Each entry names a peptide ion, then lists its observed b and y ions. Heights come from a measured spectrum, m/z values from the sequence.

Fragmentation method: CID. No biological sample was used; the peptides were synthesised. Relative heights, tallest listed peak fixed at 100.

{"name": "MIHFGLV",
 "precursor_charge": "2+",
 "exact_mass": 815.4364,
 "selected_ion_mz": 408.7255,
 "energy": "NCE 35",
 "mz_values": [699.365, 685.403, 350.186, 572.319, 382.191, 586.281, 118.086, 435.260, 231.170, 529.259, 245.132, 343.205, 288.192, 293.644, 286.663],
 "intensity_values": [100.00, 15.12, 10.91, 10.24, 7.65, 7.23, 5.83, 4.49, 4.06, 2.33, 2.22, 0.96, 0.72, 0.18, 0.05],
 "annotation": ["b6", "y6", "b6^2", "y5", "b3", "b5", "y1", "y4", "y2", "b4", "b2", "y6^2", "y3", "b5^2", "y5^2"]}

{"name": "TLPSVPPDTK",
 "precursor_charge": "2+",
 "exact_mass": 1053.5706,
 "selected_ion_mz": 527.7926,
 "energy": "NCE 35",
 "mz_values": [420.727, 840.446, 557.293, 498.292, 215.139, 248.160, 743.393, 656.361, 807.425, 312.192, 372.200, 908.472, 399.224, 595.345, 477.269, 460.240, 363.187, 279.150, 328.684, 953.530],
 "intensity_values": [100.00, 11.65, 6.43, 3.43, 2.83, 0.88, 0.48, 0.32, 0.31, 0.27, 0.26, 0.15, 0.15, 0.13, 0.10, 0.07, 0.03, 0.01, 0.01, 0.01],
 "annotation": ["y8^2", "y8", "y5", "b5", "b2", "y2", "y7", "y6", "b8", "b3", "y7^2", "b9", "b4", "b6", "y9^2", "y4", "y3", "y5^2", "y6^2", "y9"]}

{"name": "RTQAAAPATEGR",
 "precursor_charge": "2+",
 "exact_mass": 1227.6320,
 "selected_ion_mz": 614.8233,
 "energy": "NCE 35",
 "mz_values": [997.506, 232.140, 599.326, 1072.538, 1054.528, 868.464, 528.289, 971.490, 630.321, 843.432, 701.358, 772.395, 486.249, 767.416, 536.773, 499.257, 533.268, 258.156, 462.231, 384.212, 386.215, 457.252, 434.735, 175.119, 696.379, 361.183, 351.182, 422.220, 300.167],
 "intensity_values": [100.00, 62.84, 58.11, 38.28, 25.98, 18.30, 15.95, 14.49, 14.21, 11.08, 11.02, 10.08, 9.89, 9.82, 9.48, 8.85, 7.47, 6.70, 6.62, 6.17, 5.99, 5.48, 4.98, 4.39, 3.80, 3.67, 3.18, 3.11, 0.79],
 "annotation": ["b10", "y2", "b6", "y11", "b11", "b9", "b5", "y10", "y6", "y9", "y7", "y8", "y10^2", "b8", "y11^2", "b10^2", "y5", "b2", "y4", "b8^2", "b3", "b4", "b9^2", "y1", "b7", "y3", "y7^2", "y9^2", "b6^2"]}

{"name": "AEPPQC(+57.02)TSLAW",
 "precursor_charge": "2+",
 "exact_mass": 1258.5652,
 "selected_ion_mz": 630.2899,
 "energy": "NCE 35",
 "mz_values": [1055.483, 205.097, 984.445, 276.134, 784.329, 476.250, 683.282, 523.251, 577.298, 737.329, 871.361, 1059.493, 389.218, 395.193, 201.087, 865.387, 962.440, 298.140, 1188.535],
 "intensity_values": [100.00, 42.58, 29.69, 26.03, 18.20, 17.44, 17.09, 16.93, 15.97, 14.51, 7.61, 5.49, 4.54, 3.20, 2.34, 1.96, 1.91, 1.89, 0.23],
 "annotation": ["b10", "y1", "b9", "y2", "b7", "y4", "b6", "b5", "y5", "y6", "b8", "y9", "y3", "b4", "b2", "y7", "y8", "b3", "y10"]}

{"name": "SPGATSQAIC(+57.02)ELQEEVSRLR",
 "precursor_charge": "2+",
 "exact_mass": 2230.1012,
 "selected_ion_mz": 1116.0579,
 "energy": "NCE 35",
 "mz_values": [1024.016, 959.986, 1129.632, 995.505, 759.447, 909.462, 1418.706, 1072.542, 865.946, 630.405, 1016.548, 1102.483, 973.441, 888.490, 629.289, 629.841, 1472.669, 813.410, 1943.913, 801.917, 1258.675, 700.326, 1531.790, 1602.827, 1601.711, 766.398, 531.336, 1343.626, 1029.002, 1215.567, 444.304, 709.856, 1817.917, 501.230, 1700.780, 414.198, 1730.885, 1787.812],
 "intensity_values": [100.00, 12.77, 10.83, 10.64, 9.42, 8.79, 7.44, 6.76, 6.18, 6.03, 5.98, 5.04, 4.30, 3.93, 3.81, 3.81, 3.38, 3.10, 3.00, 2.84, 2.74, 2.71, 2.48, 2.18, 2.16, 2.13, 1.52, 1.40, 1.37, 1.37, 1.29, 1.23, 1.04, 0.84, 0.82, 0.42, 0.36, 0.21],
 "annotation": ["y18^2", "y16^2", "y9", "y17^2", "y6", "y15^2", "y11", "y19^2", "y14^2", "y5", "y8", "b11", "b10", "y7", "b7", "y10^2", "b14", "b9", "b18", "y13^2", "y10", "b8", "y12", "y13", "b15", "y12^2", "y4", "b13", "b19^2", "b12", "y3", "y11^2", "y15", "b6", "b16", "b5", "y14", "b17"]}

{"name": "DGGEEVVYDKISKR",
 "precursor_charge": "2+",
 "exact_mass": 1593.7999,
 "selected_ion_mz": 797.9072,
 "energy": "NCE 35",
 "mz_values": [740.394, 1008.584, 909.515, 631.425, 746.452, 1107.652, 618.851, 587.231, 1205.568, 390.246, 686.299, 503.330, 1420.695, 554.330, 488.162, 711.883, 1236.695, 964.389, 849.362, 683.372, 504.795, 359.120, 1292.600, 455.261, 1092.484, 303.214, 230.077, 603.288, 1422.759, 1365.737, 546.746],
 "intensity_values": [100.00, 90.33, 87.40, 69.97, 31.62, 28.34, 18.99, 16.70, 14.10, 13.94, 13.10, 12.88, 11.88, 11.63, 10.93, 10.30, 9.24, 8.76, 6.56, 5.24, 4.49, 3.85, 3.00, 2.75, 1.88, 1.86, 0.60, 0.57, 0.48, 0.38, 0.17],
 "annotation": ["y13^2", "y8", "y7", "y5", "y6", "y9", "y10^2", "b6", "b11", "y3", "b7", "y4", "b13", "y9^2", "b5", "y12^2", "y10", "b9", "b8", "y11^2", "y8^2", "b4", "b12", "y7^2", "b10", "y2", "b3", "b11^2", "y12", "y11", "b10^2"]}

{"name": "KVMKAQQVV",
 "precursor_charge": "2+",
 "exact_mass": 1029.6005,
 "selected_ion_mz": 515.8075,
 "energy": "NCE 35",
 "mz_values": [457.268, 902.513, 803.444, 359.211, 686.402, 814.460, 487.306, 402.226, 558.343, 672.404, 228.171, 407.734, 217.155, 343.705, 345.213, 913.529, 544.309, 473.272, 451.760, 279.675, 244.157],
 "intensity_values": [100.00, 42.75, 38.79, 31.27, 27.54, 14.32, 13.72, 13.40, 11.87, 10.83, 8.19, 7.29, 7.18, 5.11, 3.06, 2.62, 2.53, 2.50, 0.98, 0.35, 0.14],
 "annotation": ["b8^2", "y8", "y7", "b3", "b6", "b7", "b4", "y7^2", "b5", "y6", "b2", "b7^2", "y2", "b6^2", "y3", "b8", "y5", "y4", "y8^2", "b5^2", "b4^2"]}

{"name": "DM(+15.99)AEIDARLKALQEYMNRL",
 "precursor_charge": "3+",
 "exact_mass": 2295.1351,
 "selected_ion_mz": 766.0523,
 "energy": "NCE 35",
 "mz_values": [803.448, 860.962, 982.025, 918.399, 825.392, 953.451, 696.350, 1137.572, 1066.535, 672.353, 615.811, 463.149, 263.070, 533.286, 736.382, 334.107, 882.435, 1031.483, 633.337, 402.246, 576.233, 1083.028, 689.879, 1159.578, 800.904, 580.292, 947.956, 1004.977, 516.245, 288.203, 477.229, 413.200, 1230.615, 1265.667, 1343.699, 267.147, 1378.751, 1471.757],
 "intensity_values": [100.00, 72.27, 61.77, 49.37, 45.97, 44.73, 41.48, 20.47, 17.85, 16.60, 16.16, 14.98, 14.44, 13.85, 10.30, 10.09, 9.46, 9.19, 8.87, 8.07, 7.52, 6.91, 6.46, 5.66, 4.51, 4.41, 4.25, 3.74, 3.34, 3.06, 2.72, 2.01, 1.69, 1.43, 1.25, 0.82, 0.81, 0.08],
 "annotation": ["y13^2", "y14^2", "y16^2", "b8", "y6", "y7", "y5", "y9", "y8", "b12^2", "b11^2", "b4", "b2", "y4", "b13^2", "b3", "b15^2", "b9", "y10^2", "y3", "b5", "b18^2", "y11^2", "b10", "b14^2", "b10^2", "b16^2", "b17^2", "b9^2", "y2", "y7^2", "y6^2", "b11", "y10", "b12", "y4^2", "y11", "b13"]}

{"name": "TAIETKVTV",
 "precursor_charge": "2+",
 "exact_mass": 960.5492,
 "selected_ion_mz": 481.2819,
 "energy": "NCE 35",
 "mz_values": [395.239, 789.472, 676.388, 547.345, 743.430, 173.092, 844.477, 286.176, 219.134, 422.742, 415.219, 446.297, 516.266, 644.361, 430.758, 318.202, 860.509, 372.219, 274.176],
 "intensity_values": [100.00, 70.61, 68.75, 33.42, 31.57, 28.52, 25.44, 19.14, 19.04, 15.83, 14.71, 9.28, 6.16, 5.13, 3.38, 1.99, 1.20, 0.95, 0.10],
 "annotation": ["y7^2", "y7", "y6", "y5", "b7", "b2", "b8", "b3", "y2", "b8^2", "b4", "y4", "b5", "b6", "y8^2", "y3", "y8", "b7^2", "y5^2"]}

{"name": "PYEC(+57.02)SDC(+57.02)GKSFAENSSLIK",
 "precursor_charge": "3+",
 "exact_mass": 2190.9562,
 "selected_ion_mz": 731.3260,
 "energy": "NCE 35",
 "mz_values": [966.891, 901.906, 720.861, 861.468, 1095.568, 821.891, 752.256, 790.430, 1008.536, 1097.403, 661.388, 261.123, 390.166, 550.197, 778.375, 1023.433, 592.721, 912.286, 666.255, 969.308, 823.317, 640.846, 766.295, 612.335, 547.345, 910.349, 637.229, 548.288, 460.313, 549.205, 260.197, 1440.715, 373.281, 1280.684, 866.833, 1184.435, 504.772, 1331.503, 1402.540, 1223.663, 1531.583, 431.237, 1642.774, 1802.805, 1555.742, 1645.626, 331.198, 274.176],
 "intensity_values": [100.00, 44.56, 27.05, 19.64, 16.77, 14.29, 13.42, 13.22, 11.35, 8.46, 7.76, 6.67, 6.65, 5.20, 4.99, 4.79, 4.50, 4.23, 4.08, 3.98, 3.19, 3.17, 3.17, 2.49, 2.47, 2.22, 2.09, 2.02, 1.64, 1.43, 1.42, 0.91, 0.90, 0.87, 0.82, 0.75, 0.65, 0.61, 0.49, 0.43, 0.32, 0.26, 0.15, 0.13, 0.13, 0.13, 0.12, 0.02],
 "annotation": ["b17^2", "y16^2", "y13^2", "y8", "y10", "y15^2", "b6", "y7", "y9", "b9", "y6", "b2", "b3", "b4", "y14^2", "b18^2", "b10^2", "b7", "b11^2", "b8", "b14^2", "y12^2", "b13^2", "y11^2", "y5", "b16^2", "b5", "y10^2", "y4", "b9^2", "y2", "y13", "y3", "y12", "b15^2", "b10", "y9^2", "b11", "b12", "y11", "b13", "y8^2", "y15", "y16", "y14", "b14", "y6^2", "y5^2"]}

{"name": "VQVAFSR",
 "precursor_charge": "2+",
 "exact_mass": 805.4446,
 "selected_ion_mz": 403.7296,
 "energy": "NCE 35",
 "mz_values": [579.325, 228.134, 480.257, 327.203, 409.219, 354.195, 262.151, 707.383, 545.308, 175.119, 632.340, 398.240, 290.166],
 "intensity_values": [100.00, 46.07, 33.89, 16.78, 6.23, 4.90, 2.27, 1.69, 1.07, 0.62, 0.38, 0.20, 0.13],
 "annotation": ["y5", "b2", "y4", "b3", "y3", "y6^2", "y2", "y6", "b5", "y1", "b6", "b4", "y5^2"]}

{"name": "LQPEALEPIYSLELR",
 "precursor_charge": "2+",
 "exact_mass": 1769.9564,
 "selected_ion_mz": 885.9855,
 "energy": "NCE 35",
 "mz_values": [765.414, 990.562, 1529.821, 1119.604, 781.409, 991.546, 1232.688, 652.366, 1303.726, 617.362, 780.425, 539.282, 1154.609, 829.443, 530.330, 1354.725, 417.246, 288.203, 1483.768, 1596.852, 1432.768, 1241.641, 468.245, 616.848, 339.203, 893.509, 878.462, 716.888],
 "intensity_values": [100.00, 19.73, 9.50, 8.95, 8.73, 8.19, 3.92, 3.69, 2.13, 1.64, 1.47, 1.18, 0.77, 0.67, 0.40, 0.40, 0.40, 0.38, 0.26, 0.24, 0.22, 0.22, 0.19, 0.17, 0.14, 0.13, 0.07, 0.02],
 "annotation": ["y13^2", "y8", "y13", "y9", "b7", "b9", "y10", "b6", "y11", "y5", "y6", "b5", "b10", "y14^2", "y4", "b12", "y3", "y2", "b13", "b14", "y12", "b11", "b4", "y10^2", "b3", "y7", "b8", "y12^2"]}

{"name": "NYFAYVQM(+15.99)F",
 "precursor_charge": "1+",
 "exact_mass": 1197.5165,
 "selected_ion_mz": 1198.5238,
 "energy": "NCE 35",
 "mz_values": [1033.445, 758.351, 703.312, 921.417, 441.180, 540.249, 886.409, 659.282, 774.349, 425.182, 496.219, 1084.481],
 "intensity_values": [100.00, 73.73, 54.83, 40.01, 39.55, 34.84, 31.96, 31.84, 22.62, 11.51, 9.86, 8.00],
 "annotation": ["b8", "b6", "y5", "y7", "y3", "y4", "b7", "b5", "y6", "b3", "b4", "y8"]}